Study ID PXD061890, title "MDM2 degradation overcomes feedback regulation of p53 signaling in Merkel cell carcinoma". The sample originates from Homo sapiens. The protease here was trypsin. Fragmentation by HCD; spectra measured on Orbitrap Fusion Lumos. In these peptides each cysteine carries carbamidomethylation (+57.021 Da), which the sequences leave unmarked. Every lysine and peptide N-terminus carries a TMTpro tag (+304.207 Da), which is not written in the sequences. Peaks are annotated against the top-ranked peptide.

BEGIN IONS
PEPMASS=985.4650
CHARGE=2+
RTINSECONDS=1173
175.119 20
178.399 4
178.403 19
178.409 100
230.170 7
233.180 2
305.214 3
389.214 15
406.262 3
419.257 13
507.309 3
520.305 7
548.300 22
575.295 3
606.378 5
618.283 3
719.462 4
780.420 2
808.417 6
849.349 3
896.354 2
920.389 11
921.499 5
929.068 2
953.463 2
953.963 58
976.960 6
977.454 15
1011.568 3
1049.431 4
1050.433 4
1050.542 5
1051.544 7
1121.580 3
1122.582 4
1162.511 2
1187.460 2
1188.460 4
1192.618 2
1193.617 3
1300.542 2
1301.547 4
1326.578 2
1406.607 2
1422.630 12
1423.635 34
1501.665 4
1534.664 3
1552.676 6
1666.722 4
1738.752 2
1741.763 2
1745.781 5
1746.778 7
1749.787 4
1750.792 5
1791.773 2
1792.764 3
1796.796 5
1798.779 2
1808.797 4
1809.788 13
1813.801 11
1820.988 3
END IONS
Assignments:
y1+: 175.12
y3+: 389.21
y5+: 618.28
y7+: 849.35
y8+: 920.39
y9+: 1049.43
y10+: 1162.51
y12+: 1422.63
b1+: 419.26
b2+: 548.30
b4+: 808.42
b5+: 921.50
b6+: 1050.54
b7+: 1121.58
b8+: 1192.62
a2+: 520.31
a4+: 780.42
prec-NH3++: 976.96
tag ion: 305.21
y9+ isotope: 1050.43
Interpretation: NEPYLEAACNDVDR (99%)
Mods: only the fixed ones
Molecular formula: C76[13C]7H129N21[15N]2O30S
Calculated mass: 1968.9172 Da
Mass error: -0.9 ppm
Cleavages seen: 10 of 13
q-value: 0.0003
Source protein: Protein DENND6A (DENND6A, Q8IWF6)
Position in protein: 200-213
Taxon: Homo sapiens
Precursor neutral mass: 1968.915 Da